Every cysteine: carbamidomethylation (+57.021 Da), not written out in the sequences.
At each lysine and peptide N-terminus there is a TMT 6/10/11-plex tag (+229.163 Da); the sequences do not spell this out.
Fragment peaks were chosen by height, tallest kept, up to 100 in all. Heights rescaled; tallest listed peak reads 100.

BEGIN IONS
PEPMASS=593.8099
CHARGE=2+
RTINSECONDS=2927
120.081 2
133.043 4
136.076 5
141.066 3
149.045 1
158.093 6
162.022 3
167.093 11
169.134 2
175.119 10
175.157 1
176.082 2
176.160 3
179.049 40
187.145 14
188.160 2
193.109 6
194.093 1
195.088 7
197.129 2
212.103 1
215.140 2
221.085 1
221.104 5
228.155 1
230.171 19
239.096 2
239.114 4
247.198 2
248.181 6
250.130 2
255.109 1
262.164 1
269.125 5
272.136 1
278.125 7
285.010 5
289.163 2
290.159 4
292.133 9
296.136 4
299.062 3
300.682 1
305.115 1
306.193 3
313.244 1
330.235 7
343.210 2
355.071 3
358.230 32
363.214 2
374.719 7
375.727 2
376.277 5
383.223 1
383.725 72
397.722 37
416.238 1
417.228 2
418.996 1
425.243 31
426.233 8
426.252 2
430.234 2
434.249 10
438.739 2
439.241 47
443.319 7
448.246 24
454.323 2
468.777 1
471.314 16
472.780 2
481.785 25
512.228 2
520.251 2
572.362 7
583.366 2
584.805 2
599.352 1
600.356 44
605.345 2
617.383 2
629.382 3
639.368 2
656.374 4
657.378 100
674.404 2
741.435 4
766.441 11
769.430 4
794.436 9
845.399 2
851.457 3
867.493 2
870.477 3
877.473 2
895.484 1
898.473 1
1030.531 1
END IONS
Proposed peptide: QIEGHTIC
Probability: 0.99
Modifications: only the fixed ones
Elemental formula: C47[13C]4H84N13[15N]O16S
Theoretical neutral mass: 1185.6015 Da
Precursor mass error: +3.2 ppm
Explained intensity: 61%
Bond coverage: 7 of 7
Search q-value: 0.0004
Taxon: Mus musculus
Observed mass: 1185.605 Da
Peptide ends: one end was not made by the enzyme
Order not shown by the fragments: none
What each peak is: y1 = 179.049 | y2 = 292.133 | b1 = 358.230 | b2 = 471.314 | b3 = 600.356 | b4 = 657.378 | b5 = 794.436 | b5²⁺ = 397.722 | b6 = 895.484 | b6²⁺ = 448.246 | y4-H2O = 512.228 | b4-H2O = 639.368 | b6-H2O = 877.473 | b6-H2O²⁺ = 439.241 | a1 = 330.235 | a2 = 443.319 | a3 = 572.362 | a4 = 629.382 | a5 = 766.441 | a6 = 867.493 | parent-H2O²⁺ = 584.805 | int GH-CO = 167.093 | int TI-CO = 187.145 | int GH = 195.088 | int TI-H2O = 197.129 | int TI = 215.140 | int HT-H2O = 221.104 | int HT = 239.114 | int GHT-H2O = 278.125 | int GHT = 296.136 | imm(C(cam)) = 133.043 | cleaved tag = 230.171

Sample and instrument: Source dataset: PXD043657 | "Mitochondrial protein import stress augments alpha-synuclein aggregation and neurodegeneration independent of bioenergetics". The sample under study is from Mus musculus. Conditions of this sample: material: spinal cord, Triton X-100 insoluble fraction; extract: 0.5% Triton X-100 insoluble fraction. Proteins were cut into peptides with trypsin. Instrument: Orbitrap Fusion Lumos.